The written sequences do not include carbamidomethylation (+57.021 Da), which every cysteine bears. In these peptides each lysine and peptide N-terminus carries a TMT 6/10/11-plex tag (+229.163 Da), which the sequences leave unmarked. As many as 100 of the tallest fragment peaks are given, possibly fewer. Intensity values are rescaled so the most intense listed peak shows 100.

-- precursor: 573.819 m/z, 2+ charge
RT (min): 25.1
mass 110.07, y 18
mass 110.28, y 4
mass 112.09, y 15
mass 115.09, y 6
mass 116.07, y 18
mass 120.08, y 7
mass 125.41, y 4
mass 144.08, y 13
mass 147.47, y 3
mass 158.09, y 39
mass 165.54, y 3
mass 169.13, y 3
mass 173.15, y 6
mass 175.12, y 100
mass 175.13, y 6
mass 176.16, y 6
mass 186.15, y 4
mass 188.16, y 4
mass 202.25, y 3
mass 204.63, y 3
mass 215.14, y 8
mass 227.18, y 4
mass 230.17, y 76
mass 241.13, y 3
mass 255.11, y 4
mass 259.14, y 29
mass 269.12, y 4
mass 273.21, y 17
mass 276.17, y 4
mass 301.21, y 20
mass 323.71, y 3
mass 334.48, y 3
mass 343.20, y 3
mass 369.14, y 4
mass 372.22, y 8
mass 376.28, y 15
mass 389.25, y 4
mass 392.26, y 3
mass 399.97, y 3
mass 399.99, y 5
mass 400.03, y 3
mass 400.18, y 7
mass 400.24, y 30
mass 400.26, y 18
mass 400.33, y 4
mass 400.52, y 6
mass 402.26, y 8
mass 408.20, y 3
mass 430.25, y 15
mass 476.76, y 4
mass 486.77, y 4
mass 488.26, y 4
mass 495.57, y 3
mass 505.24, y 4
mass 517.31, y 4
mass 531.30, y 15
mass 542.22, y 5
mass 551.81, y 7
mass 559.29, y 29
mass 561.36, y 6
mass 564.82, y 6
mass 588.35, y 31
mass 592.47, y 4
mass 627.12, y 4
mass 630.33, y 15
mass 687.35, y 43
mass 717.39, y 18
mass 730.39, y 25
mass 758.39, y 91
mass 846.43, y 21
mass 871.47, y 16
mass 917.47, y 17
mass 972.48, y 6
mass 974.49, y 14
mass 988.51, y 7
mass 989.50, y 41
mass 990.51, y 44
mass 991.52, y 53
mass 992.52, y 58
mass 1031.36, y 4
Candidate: AEEAGALTR, firm
Mods: only the fixed ones | Monoisotopic mass: 1145.6243 Da | Intensity explained: 56% | Bond coverage: 8 of 8 | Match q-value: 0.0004 | Protein: Ribosome biogenesis protein BOP1 (Bop1, Q562C2) | Position in protein: 96-104 | Organism: Rattus norvegicus | Neutral mass: 1145.623 Da | Order not shown by the fragments: none
Ions assigned: imm R-NH3 at 112.09, y1-NH3 at 158.09, y1 at 175.12, internal-LT at 215.14, cleaved tag at 230.17, y2-NH3 at 259.14, a1 at 273.21, y2 at 276.17, b1 at 301.21, internal-GALT at 343.20, y3-NH3 at 372.22, y3 at 389.25, a2 at 402.26, b2 at 430.25, y5 at 517.31, a3 at 531.30, b3 at 559.29, prec-H2O 2+ at 564.82, y6 at 588.35, b4 at 630.33, b5 at 687.35, y7 at 717.39, a6 at 730.39, b6 at 758.39, y8 at 846.43, b7 at 871.47

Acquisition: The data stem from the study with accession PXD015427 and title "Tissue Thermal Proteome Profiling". organism=Rattus norvegicus. Heated tissue or blood lysates processed with modified SP3, trypsin digestion, TMT10 labelling; shotgun LC-MS/MS on Q Exactive and Orbitrap Fusion Lumos. The proteins had been digested by trypsin. Precursors were fragmented using HCD.